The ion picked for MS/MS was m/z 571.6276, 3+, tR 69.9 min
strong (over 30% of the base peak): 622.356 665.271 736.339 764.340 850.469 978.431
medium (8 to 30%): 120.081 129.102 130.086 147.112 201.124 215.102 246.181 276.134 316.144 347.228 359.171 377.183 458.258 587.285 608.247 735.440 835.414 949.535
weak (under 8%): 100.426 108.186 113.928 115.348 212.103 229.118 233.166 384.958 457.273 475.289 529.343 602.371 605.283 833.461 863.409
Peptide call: [Formyl]-MRYEGVVDIFQTVK
Conf.: fairly confident
Other possibilities: none found
Modifications: formylation on the N-terminus
Molecular formula: C77H121N19O23S
Calculated monoisotopic mass: 1711.8603 Da
Precursor error: +0.4 ppm
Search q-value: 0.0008
What each peak is:
120.081 → imm. F
129.102 → y1-H2O+
130.086 → y1-NH3+
147.112 → y1+
201.124 → int(TV)
215.102 → int(VD)
229.118 → int(DI)
246.181 → y2+
276.134 → int(FQ)
316.144 → b2+
347.228 → y3+
359.171 → int(FQT-H2O)
377.183 → int(FQT)
457.273 → y4-H2O+
458.258 → y4-NH3+
475.289 → y4+
608.247 → b4+
622.356 → y5+
665.271 → b5+
735.440 → y6+
764.340 → b6+
835.414 → a7+
850.469 → y7+
863.409 → b7+
949.535 → y8+
978.431 → b8+

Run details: Species in the dataset: Mus musculus and Rattus norvegicus. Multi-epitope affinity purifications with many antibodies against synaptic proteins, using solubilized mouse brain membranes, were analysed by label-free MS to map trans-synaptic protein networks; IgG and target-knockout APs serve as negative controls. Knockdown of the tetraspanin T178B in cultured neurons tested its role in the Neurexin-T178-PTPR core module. Experimental condition: genotype: T178B knockdown (shRNA); treatment: affinity purification with anti-PTPRS; method: Q Exactive HF-X, HCD top25. Proteins were proteolysed with trypsin.